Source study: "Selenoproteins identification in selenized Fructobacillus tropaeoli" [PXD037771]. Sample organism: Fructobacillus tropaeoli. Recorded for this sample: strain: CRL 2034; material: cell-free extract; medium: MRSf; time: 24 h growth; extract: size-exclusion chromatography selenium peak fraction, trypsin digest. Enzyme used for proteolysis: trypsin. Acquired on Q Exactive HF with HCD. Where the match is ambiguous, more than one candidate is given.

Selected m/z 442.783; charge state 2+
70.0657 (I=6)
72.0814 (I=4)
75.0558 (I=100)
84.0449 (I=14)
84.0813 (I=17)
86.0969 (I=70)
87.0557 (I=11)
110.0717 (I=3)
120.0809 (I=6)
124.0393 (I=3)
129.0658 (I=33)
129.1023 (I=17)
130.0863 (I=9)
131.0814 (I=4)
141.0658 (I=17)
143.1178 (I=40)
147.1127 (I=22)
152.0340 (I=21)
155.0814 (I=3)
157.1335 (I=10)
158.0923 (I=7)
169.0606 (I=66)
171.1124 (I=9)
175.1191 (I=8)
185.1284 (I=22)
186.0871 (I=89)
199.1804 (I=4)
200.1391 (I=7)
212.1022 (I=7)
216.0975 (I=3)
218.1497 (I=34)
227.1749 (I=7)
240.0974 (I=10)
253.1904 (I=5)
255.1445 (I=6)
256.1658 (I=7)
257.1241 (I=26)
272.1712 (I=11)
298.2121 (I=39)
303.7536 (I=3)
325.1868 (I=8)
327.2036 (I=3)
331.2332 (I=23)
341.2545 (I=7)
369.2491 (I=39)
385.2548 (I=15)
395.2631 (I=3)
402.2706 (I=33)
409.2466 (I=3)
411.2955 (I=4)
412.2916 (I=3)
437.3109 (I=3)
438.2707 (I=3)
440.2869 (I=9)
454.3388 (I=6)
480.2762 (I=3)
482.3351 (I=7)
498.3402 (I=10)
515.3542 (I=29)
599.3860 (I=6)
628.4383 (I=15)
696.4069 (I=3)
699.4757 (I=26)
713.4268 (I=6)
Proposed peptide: GQALLALAK
Confidence: very strong, 99%
Mods: none | Calculated monoisotopic mass: 883.5491 Da | Intensity explained: 62% | Cleavages seen: 7 of 8 | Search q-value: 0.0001 | Protein: Hydrolase, HAD superfamily, Cof subfamily (FTRO_0080310, A0A3F3HCQ7) | Location: 199-207 | Taxon: Fructobacillus tropaeoli | Neutral mass: 883.551 Da | Stretches of unproven order: G1-Q2
Assigned peaks:
imm Q-NH3 84.0449
imm K-NH3 84.0813
imm L/I 86.0969
y1-H2O 129.1023
y1-NH3 130.0863
y1 147.1127
internal-AL-CO 157.1335
a2 158.0923
b2-NH3 169.0606
internal-AL 185.1284
b2 186.0871
internal-LL-CO 199.1804
y2-H2O 200.1391
y2 218.1497
internal-LL 227.1749
b3-NH3 240.0974
internal-ALA 256.1658
b3 257.1241
internal-ALL 298.2121
y3 331.2332
internal-ALLA 369.2491
y4 402.2706
internal-LLAL 411.2955
y5 515.3542
y6 628.4383
y7 699.4757